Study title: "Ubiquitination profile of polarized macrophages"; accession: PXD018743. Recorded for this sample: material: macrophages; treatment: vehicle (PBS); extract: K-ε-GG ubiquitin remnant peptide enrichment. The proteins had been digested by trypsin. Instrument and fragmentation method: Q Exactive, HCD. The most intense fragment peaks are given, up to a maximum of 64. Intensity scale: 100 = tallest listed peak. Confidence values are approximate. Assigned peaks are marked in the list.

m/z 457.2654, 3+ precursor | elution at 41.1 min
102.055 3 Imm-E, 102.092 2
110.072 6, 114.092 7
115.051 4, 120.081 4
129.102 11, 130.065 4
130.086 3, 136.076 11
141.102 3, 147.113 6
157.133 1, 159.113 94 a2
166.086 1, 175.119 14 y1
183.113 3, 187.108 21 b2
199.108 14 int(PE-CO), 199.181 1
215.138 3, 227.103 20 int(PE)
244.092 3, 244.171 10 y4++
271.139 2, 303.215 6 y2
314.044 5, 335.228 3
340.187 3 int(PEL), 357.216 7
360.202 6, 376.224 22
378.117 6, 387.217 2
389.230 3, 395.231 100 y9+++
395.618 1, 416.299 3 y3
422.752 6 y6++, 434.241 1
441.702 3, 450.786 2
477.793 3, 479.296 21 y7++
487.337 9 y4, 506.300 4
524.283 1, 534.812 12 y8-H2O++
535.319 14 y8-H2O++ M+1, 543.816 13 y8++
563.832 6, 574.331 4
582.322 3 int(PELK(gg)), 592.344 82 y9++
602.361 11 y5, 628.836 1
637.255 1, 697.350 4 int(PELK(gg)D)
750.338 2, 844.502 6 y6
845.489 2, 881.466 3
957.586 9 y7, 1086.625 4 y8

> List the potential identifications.
SVPELK(gg)DALKR
ID confidence: firm, 99%